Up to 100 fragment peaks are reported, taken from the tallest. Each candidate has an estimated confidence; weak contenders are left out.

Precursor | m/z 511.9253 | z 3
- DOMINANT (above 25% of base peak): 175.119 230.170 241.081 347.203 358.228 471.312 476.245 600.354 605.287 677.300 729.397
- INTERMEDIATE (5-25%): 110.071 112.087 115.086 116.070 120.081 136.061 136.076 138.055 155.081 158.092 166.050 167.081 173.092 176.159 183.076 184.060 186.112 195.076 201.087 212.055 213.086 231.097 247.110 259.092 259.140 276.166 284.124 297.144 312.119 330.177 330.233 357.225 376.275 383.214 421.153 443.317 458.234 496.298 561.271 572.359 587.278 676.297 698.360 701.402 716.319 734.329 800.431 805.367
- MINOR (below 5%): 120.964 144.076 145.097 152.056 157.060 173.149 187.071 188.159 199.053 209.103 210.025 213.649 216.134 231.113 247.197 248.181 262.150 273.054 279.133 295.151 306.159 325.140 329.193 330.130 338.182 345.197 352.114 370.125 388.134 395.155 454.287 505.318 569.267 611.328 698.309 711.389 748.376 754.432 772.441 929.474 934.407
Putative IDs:
1. (tmt)-QLEEAEEEATR (0.99)
Mods: a TMT 6/10/11-plex tag on the N-terminus | Theoretical neutral mass: 1532.7521 Da | Explained intensity: 70% | Cleavages seen: 10 of 10 | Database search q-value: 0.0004 | Taxon: Homo sapiens | Measured neutral mass: 1532.754 Da | Order not shown by the fragments: none
Fragment matches:
| m/z | ion |
|---|---|
| 112.09 | Imm-R-17 |
| 145.10 | AT-28 internal |
| 155.08 | AT-18 internal |
| 158.09 | y1-17 |
| 173.09 | AT internal |
| 175.12 | y1 |
| 183.08 | EA-18 internal |
| 201.09 | EA internal |
| 230.17 | intact tag |
| 231.10 | EE-28 internal |
| 241.08 | EE-18 internal |
| 259.09 | EE internal |
| 259.14 | y2-17 |
| 276.17 | y2 |
| 312.12 | EEA-18 internal |
| 329.19 | y3-18 |
| 330.13 | EEA internal |
| 330.18 | y3-17 |
| 330.23 | a1 |
| 347.20 | y3 |
| 358.23 | b1 |
| 370.13 | EEE-18 internal |
| 388.13 | EEE internal |
| 443.32 | a2 |
| 454.29 | b2-17 |
| 458.23 | y4-18 |
| 471.31 | b2 |
| 476.25 | y4 |
| 572.36 | a3 |
| 587.28 | y5-18 |
| 600.35 | b3 |
| 605.29 | y5 |
| 701.40 | a4 |
| 711.39 | b4-18 |
| 716.32 | y6-18 |
| 729.40 | b4 |
| 734.33 | y6 |
| 772.44 | a5 |
| 800.43 | b5 |
| 805.37 | y7 |
| 929.47 | b6 |
| 934.41 | y8 |

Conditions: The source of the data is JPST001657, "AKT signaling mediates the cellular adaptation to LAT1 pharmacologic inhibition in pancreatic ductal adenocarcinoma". The sample was obtained from Homo sapiens. Proteins were subjected to digestion with trypsin. Analysis was carried out on Q Exactive.